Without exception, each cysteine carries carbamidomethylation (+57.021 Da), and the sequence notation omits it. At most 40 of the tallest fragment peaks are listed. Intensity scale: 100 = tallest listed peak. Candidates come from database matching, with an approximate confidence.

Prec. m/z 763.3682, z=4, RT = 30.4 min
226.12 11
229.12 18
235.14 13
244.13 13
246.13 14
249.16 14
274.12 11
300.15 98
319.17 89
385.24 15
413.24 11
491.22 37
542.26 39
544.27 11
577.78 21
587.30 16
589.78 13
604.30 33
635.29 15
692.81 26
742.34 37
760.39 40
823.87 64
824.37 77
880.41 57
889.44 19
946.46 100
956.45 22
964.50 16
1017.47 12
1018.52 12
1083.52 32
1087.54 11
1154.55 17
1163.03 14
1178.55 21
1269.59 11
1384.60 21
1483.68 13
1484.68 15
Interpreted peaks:
| m/z | ion |
|---|---|
| 319.17 | y(3) +SGR |
| 491.22 | y(5) +GD |
| 604.30 | y(6) +L |
| 760.39 | y(8) +GV |
| 889.44 | y(9) +E |
| 946.46 | y(10) +G |
| 1083.52 | y(11) +H |
| 542.26 | y(11)^2+ |
| 1154.55 | y(12) +A |
| 577.78 | y(12)^2+ |
| 1269.59 | y(13) +D |
| 635.29 | y(13)^2+ |
| 1384.60 | y(14) +D |
| 692.81 | y(14)^2+ |
| 1483.68 | y(15) +V |
| 742.34 | y(15)^2+ |
| 823.87 | y(16)^2+ +Y |
| 880.41 | y(17)^2+ +L |
| 300.15 | b(3) +LAD |
| 413.24 | b(4) +L |
| 1018.52 | b(9) |
| 1178.55 | b(10) +C |
| 589.78 | b(10)^2+ |
| 385.24 | a(4) |
| 229.12 | DL internal |
| 244.13 | DK internal |
| 246.13 | CI-28 internal |
| 274.12 | CI internal |
| 824.37 | y(16)^2+ M+1 |
| 1484.68 | y(15) M+1 |
Proposed peptides:
1. LADLADKYQCILYVDDAHGEGVLGDSGR | 99%
Modified residues: only the fixed ones
Intensity explained: 88%
Protein's organism: Coprothermobacter proteolyticus
Measured neutral mass: 3049.444 Da

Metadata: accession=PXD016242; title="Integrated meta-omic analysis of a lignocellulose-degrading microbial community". Experimental condition: organism: SEM1b microbial consortium (Ruminiclostridium thermocellum, Coprothermobacter proteolyticus, Methanothermobacter thermautotrophicus and others); material: cells from culture; medium: spruce cellulose medium; time: 18 h. Proteins were digested with trypsin. How were the spectra acquired? On Q Exactive, using HCD.